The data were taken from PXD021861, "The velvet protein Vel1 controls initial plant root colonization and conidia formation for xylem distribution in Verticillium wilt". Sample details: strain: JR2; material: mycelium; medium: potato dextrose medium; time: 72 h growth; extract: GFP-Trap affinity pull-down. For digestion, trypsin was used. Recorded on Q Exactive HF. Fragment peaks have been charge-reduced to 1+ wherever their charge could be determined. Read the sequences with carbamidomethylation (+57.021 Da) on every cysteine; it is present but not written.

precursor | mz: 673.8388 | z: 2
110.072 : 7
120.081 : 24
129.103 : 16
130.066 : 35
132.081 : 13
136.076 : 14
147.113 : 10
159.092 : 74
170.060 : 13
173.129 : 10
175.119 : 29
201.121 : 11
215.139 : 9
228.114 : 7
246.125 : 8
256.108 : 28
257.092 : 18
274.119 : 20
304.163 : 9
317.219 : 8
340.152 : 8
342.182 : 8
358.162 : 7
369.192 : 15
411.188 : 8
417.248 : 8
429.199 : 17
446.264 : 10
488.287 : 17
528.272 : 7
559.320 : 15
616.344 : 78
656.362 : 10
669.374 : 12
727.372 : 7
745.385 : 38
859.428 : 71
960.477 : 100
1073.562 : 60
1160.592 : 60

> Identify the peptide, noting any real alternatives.
WSLTNEGAALER (confidence 99%)

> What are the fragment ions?
- 175.119: y1
- 304.163: y2
- 417.248: y3
- 488.287: y4
- 559.320: y5
- 616.344: y6
- 745.385: y7
- 859.428: y8
- 960.477: y9
- 1073.562: y10
- 1160.592: y11
- 274.119: b2
- 727.372: y7-H2O
- 256.108: b2-H2O
- 369.192: b3-H2O
- 246.125: a2
- 215.139: LT internal
- 159.092: imm W

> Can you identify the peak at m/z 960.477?
The identity of the m/z 960.477 peak is y9: the last 9 residues (TNEGAALER), charge 1+.

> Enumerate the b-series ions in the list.
b2.

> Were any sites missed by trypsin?
None.

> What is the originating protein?
4a-hydroxytetrahydrobiopterin dehydratase (BJF96_g209, A0A2J8CHT0), residues 58 to 69.